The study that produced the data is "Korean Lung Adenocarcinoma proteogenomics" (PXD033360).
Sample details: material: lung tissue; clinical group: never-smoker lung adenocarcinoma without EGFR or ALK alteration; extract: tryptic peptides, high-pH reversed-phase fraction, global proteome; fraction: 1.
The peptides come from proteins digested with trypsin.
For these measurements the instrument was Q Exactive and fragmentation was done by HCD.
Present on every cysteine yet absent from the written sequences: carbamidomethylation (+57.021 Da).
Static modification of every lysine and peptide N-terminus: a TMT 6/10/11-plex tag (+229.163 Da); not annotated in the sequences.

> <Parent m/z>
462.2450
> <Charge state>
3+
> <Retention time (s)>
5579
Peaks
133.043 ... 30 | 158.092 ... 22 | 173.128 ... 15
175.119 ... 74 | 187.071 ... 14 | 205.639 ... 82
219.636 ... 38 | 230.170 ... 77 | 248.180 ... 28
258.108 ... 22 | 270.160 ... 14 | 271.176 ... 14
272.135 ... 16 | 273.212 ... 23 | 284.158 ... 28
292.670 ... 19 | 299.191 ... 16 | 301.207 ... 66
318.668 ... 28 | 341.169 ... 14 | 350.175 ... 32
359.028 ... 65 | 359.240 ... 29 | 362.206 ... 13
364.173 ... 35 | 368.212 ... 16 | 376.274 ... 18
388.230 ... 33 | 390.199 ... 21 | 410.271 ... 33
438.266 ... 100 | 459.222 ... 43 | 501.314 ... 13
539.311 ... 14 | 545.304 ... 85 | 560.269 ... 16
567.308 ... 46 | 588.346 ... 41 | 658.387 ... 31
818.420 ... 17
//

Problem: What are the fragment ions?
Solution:
175.119: y1 +R
359.240: y3 +AL
545.304: y5 +GE
658.387: y6 +L
818.420: y7 +C
301.207: b1 +A
438.266: b2 +H
219.636: b2++
567.308: b3 +E
284.158: b3++
364.173: b4++ +C
158.092: y1-NH3
271.176: y2-NH3
273.212: a1
410.271: a2
539.311: a3
187.071: int. GE
258.108: int. GEA
133.043: imm(C(cam))
230.170: cleaved tag

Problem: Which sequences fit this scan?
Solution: AHECLGEALR (99%)

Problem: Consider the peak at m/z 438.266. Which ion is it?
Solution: The peak at m/z 438.266 comes from b2, that is, the first 2 residues (AH), charge 1+.

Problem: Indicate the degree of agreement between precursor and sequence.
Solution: Compared with the calculated m/z (462.2450), the error amounts to 0.0 ppm.

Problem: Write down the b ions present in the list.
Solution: b1, b2, b3 and b4.

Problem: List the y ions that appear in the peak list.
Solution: y1, y3, y5, y6 and y7.